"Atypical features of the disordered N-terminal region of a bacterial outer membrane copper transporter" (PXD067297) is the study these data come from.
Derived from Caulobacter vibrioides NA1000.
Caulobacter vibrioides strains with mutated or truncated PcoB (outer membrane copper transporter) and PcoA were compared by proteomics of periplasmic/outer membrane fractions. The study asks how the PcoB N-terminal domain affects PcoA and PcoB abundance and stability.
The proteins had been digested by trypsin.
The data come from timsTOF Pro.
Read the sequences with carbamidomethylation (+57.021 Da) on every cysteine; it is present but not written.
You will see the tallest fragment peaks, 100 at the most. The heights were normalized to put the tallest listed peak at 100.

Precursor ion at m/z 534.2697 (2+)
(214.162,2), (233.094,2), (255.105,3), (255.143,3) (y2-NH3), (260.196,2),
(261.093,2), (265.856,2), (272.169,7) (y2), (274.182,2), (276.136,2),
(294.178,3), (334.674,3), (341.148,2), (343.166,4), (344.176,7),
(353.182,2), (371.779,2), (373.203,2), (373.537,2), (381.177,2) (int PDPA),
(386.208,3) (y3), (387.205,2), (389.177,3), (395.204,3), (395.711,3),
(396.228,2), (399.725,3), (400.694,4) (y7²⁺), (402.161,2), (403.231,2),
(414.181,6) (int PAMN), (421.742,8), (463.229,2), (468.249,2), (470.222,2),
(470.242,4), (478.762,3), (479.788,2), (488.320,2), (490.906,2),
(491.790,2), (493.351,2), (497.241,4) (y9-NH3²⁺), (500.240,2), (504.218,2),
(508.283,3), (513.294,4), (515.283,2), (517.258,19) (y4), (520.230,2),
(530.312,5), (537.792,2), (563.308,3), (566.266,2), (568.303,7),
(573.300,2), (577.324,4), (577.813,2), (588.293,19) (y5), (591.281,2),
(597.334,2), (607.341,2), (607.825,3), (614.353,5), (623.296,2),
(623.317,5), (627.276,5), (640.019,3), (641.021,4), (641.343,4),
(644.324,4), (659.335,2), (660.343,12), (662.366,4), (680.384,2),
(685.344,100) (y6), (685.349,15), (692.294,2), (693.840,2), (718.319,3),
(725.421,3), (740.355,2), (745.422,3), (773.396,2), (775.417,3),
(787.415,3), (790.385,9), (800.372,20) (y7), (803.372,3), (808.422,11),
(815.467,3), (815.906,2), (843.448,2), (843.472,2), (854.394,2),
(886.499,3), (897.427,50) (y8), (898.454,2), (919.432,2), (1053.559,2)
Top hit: GLPDPAMNPR [firm, 99%]
Formula: C45H74N14O14S | Calculated mass: 1066.5230 Da | Explained intensity: 46% | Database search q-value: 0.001 | From protein: Probable transcriptional regulatory protein CCNA_03352 (CCNA_03352, B8H462) | Position in protein: 39-48 | Species: Caulobacter vibrioides | Precursor neutral mass: 1066.525 Da | Specificity: one end was not made by the enzyme | Order not fixed by the main ion series: G1-L2, P9-R10